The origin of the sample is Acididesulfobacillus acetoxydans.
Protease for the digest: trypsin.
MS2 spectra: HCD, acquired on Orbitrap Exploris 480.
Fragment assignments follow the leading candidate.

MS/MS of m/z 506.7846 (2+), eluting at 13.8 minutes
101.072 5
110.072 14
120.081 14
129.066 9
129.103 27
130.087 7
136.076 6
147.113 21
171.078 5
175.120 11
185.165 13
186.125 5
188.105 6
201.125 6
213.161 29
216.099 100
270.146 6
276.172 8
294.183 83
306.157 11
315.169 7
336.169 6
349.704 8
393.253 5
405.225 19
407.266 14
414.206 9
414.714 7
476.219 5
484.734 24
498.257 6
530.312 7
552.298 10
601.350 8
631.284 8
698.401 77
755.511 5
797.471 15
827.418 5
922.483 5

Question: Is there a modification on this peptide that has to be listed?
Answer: None.

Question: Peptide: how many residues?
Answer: The peptide has 9 residues.

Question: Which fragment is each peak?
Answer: 147.113 = y1 +K, 294.183 = y2 +F, 393.253 = y3 +V, 530.312 = y4 +H, 601.350 = y5 +A, 698.401 = y6 +P, 349.704 = y6^2, 797.471 = y7 +V, 216.099 = b2 +TN, 315.169 = b3 +V, 129.103 = y1-18, 130.087 = y1-17, 276.172 = y2-18, 188.105 = a2, 306.157 = internal PAH, 405.225 = internal VPAH, 552.298 = internal PAHVF, 110.072 = H immonium, 120.081 = F immonium

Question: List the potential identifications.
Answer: TNVPAHVFK
Match probability: 99%
Could also be: n/a

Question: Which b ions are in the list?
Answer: b2 and b3.

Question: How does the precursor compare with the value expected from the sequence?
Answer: Error in ppm: +4.4 (calculated m/z 506.7824).

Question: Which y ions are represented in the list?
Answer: y1, y2, y3, y4, y5, y6 and y7.

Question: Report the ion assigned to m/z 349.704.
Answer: Peak at m/z 349.704, assigned y6^2: the last 6 residues (PAHVFK), charge 2+.